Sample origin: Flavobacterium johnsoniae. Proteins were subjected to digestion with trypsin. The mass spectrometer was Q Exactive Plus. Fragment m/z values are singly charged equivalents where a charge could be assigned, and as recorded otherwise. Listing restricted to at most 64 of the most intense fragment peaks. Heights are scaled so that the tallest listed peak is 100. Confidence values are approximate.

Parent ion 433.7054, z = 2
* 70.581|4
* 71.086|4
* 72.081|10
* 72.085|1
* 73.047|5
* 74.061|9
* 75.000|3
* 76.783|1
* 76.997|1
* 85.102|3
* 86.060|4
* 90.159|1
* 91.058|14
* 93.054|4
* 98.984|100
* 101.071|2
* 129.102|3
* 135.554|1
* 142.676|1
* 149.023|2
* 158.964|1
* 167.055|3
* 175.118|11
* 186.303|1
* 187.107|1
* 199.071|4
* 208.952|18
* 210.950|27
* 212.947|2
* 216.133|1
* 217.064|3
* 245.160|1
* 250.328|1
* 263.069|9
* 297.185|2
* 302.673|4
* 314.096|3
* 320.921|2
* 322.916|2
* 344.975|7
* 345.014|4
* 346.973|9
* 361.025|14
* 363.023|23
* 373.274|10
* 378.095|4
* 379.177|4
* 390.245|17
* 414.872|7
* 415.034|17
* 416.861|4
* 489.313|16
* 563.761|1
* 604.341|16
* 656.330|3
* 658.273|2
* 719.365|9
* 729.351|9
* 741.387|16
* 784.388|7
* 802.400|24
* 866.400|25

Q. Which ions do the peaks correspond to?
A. 72.081 -> imm V, 175.118 -> y1, 199.071 -> b2-CH4SO, 245.160 -> y4++, 263.069 -> b2, 302.673 -> y5++, 314.096 -> b3-CH4SO, 378.095 -> b3, 390.245 -> y3, 489.313 -> y4, 604.341 -> y5, 719.365 -> y6, 866.400 -> precursor

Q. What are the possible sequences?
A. {"M[Oxidation]DDVSKR": 0.99}

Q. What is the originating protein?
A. Dipeptidyl-peptidase (SAMN05444388_103407, A0A1M5LBB3), residues 127 to 133 (not unique: other genes encoding it, 1).

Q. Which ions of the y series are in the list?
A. y1, y3, y4, y5 and y6.